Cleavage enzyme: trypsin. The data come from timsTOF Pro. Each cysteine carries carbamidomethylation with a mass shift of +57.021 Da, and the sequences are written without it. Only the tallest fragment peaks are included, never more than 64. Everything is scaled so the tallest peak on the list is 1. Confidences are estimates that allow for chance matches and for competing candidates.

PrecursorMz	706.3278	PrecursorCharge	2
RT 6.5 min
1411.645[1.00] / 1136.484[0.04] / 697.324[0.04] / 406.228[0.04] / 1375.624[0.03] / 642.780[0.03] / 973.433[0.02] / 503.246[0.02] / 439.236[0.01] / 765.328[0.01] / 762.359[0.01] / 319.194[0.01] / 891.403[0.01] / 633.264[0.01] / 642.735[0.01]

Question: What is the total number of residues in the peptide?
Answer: 12 amino acid residues.

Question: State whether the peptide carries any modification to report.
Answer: Yep: deamidation on N8.

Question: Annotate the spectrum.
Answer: {"y3": 319.194, "y4": 406.228, "b3": 439.236, "y5-H2O": 503.246, "b11++": 633.264, "precursor-H2O++": 697.324, "b6": 762.359, "y7": 765.328, "b7": 891.403, "y9": 973.433, "y10": 1136.484, "precursor": 1411.645}

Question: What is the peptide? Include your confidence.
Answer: KFYAHDEN(+0.98)STAK (prob. 0.98)

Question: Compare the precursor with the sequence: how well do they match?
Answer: The error is -0.4 ppm relative to the theoretical m/z of 706.3281.

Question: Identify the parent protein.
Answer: Small ribosomal subunit protein uS17 (rpsQ, B2UMT0), residues 52 to 63.

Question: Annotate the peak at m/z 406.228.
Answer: The signal at m/z 406.228 is annotated y4: the last 4 residues (STAK), charge 1+.

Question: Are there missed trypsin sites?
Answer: After K1; 1 in total.